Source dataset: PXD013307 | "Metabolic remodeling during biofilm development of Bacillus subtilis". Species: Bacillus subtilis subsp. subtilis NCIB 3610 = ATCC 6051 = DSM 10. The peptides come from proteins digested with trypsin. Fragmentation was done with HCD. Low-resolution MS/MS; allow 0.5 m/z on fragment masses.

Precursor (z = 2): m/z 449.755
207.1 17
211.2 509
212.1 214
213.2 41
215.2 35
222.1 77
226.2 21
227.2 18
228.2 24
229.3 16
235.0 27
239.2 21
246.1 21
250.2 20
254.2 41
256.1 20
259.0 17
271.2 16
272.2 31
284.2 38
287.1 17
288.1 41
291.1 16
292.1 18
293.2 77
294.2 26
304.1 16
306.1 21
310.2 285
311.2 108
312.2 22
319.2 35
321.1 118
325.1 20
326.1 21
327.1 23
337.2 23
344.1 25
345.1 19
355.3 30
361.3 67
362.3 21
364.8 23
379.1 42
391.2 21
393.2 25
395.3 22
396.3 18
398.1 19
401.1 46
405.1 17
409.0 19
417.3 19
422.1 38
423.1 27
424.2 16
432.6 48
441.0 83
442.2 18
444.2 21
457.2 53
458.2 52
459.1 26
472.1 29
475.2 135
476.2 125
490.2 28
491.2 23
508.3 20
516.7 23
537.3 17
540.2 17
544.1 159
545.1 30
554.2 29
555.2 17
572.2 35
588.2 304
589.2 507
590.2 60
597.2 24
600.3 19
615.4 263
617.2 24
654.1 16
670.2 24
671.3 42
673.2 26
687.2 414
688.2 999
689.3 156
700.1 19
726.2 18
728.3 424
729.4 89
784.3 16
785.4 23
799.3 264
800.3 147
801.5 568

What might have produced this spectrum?
VALASFYK (0.99)

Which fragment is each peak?
310.2 = y2, 457.2 = y3, 544.1 = y4, 615.4 = y5, 728.3 = y6, 799.3 = y7, 589.2 = b6, 597.2 = y5-H2O, 337.2 = b4-H2O, 256.1 = a3, 441.0 = prec-H2O^2, 545.1 = y4+i, 590.2 = b6+i, 729.4 = y6+i, 800.3 = y7+i

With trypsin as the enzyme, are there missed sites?
The peptide contains none.